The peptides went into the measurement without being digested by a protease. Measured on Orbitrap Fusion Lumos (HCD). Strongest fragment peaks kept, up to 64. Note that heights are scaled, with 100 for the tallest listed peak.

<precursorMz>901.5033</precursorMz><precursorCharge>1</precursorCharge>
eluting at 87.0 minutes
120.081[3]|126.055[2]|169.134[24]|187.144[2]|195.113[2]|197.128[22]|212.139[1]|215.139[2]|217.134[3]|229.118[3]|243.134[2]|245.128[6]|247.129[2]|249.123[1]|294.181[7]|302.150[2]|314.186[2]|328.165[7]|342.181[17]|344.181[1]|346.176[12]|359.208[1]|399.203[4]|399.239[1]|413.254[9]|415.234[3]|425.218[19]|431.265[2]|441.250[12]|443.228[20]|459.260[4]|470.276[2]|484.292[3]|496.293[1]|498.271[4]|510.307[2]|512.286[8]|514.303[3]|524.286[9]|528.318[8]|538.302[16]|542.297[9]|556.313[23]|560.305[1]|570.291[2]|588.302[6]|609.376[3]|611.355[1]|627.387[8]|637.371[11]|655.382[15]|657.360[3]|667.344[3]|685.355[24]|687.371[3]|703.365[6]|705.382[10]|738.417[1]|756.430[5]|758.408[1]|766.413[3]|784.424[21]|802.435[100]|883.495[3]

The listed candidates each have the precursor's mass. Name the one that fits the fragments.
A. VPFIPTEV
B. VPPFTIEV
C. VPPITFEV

B, sequence VPPFTIEV.

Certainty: 0.99
Explained peaks: 120.081 -> F immonium | 169.134 -> a(2) | 187.144 -> int. TI-CO | 195.113 -> int. PP | 197.128 -> b(2) | 215.139 -> int. TI | 217.134 -> int. PF-CO | 229.118 -> y(2)-H2O | 243.134 -> int. IE | 245.128 -> int. PF | 247.129 -> y(2) | 249.123 -> int. FT | 294.181 -> b(3) | 328.165 -> int. PFT-H2O | 342.181 -> int. PPF | 344.181 -> int. TIE | 346.176 -> int. PFT | 413.254 -> a(4) | 441.250 -> b(4) | 443.228 -> int. PPFT | 459.260 -> int. PFTI | 514.303 -> a(5) | 524.286 -> b(5)-H2O | 542.297 -> b(5) | 556.313 -> int. PPFTI | 588.302 -> int. PFTIE | 627.387 -> a(6) | 637.371 -> b(6)-H2O | 655.382 -> b(6) | 685.355 -> int. PPFTIE | 687.371 -> y(6)-H2O | 705.382 -> y(6) | 756.430 -> a(7) | 766.413 -> b(7)-H2O | 784.424 -> b(7) | 802.435 -> y(7) | 883.495 -> precursor-H2O